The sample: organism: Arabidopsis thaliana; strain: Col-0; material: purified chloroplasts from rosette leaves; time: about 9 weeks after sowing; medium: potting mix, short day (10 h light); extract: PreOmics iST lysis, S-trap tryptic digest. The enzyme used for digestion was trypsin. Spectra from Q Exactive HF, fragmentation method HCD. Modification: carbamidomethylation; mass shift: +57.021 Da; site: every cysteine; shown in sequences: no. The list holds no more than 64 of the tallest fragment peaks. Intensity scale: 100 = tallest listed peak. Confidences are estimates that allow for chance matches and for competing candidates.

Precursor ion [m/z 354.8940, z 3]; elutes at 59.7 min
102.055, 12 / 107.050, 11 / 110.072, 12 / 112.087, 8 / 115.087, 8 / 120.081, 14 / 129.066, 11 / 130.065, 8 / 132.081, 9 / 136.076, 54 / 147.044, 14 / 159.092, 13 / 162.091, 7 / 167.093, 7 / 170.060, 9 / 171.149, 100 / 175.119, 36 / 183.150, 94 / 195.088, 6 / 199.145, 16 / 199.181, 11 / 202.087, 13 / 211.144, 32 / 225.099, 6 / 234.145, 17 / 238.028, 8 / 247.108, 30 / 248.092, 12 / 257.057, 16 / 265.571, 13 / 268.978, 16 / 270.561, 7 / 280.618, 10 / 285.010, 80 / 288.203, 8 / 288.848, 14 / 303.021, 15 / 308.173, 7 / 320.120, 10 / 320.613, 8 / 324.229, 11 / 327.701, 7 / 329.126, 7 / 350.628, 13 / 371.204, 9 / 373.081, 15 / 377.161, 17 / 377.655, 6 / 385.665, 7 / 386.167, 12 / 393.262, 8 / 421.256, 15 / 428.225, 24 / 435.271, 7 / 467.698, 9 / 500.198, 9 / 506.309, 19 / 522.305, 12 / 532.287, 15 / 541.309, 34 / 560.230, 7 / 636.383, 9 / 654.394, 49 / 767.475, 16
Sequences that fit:
1. VVPIIIGHSK (very low, 35%)
2. VVPIILGHSK (very low, 30%)
3. VVPLILGHSK (very low, 30%)
These differ only by I and L, which have the same mass.
Annotated peaks, assuming the first: 110.072 -> imm(H) | 171.149 -> a2 | 199.145 -> b2 | 234.145 -> y2 | 288.848 -> y8^3+ | 308.173 -> int. IGH | 324.229 -> int. PII | 327.701 -> y6^2+ | 371.204 -> y3 | 421.256 -> int. IIGH | 428.225 -> y4 | 541.309 -> y5 | 636.383 -> y6-H2O | 654.394 -> y6 | 767.475 -> y7